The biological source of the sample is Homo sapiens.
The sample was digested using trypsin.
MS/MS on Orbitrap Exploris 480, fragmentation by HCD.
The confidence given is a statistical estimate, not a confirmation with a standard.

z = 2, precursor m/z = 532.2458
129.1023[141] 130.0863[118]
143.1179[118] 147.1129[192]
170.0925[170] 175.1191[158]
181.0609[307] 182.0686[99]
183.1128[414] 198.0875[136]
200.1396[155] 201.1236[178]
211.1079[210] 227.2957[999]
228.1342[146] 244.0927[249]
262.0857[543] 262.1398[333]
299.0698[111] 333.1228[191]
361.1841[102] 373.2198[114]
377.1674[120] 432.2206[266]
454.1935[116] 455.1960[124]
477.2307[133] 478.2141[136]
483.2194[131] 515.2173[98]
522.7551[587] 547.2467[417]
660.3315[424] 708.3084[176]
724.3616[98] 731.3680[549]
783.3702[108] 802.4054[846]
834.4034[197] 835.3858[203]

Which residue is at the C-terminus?
R (arginine).

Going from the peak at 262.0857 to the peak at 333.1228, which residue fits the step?
Spacing 71.0371 -> alanine (A), residue mass 71.0371.

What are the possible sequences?
NM(ox)AALDAADR
ID confidence: 99%

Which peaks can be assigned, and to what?
y8+	802.41
y7+	731.37
b2+	262.09
y6+	660.33
y5+	547.25
y4+	432.22
b3+	333.12
y1+	175.12
b2-CH4SO+	198.09
y3+	361.18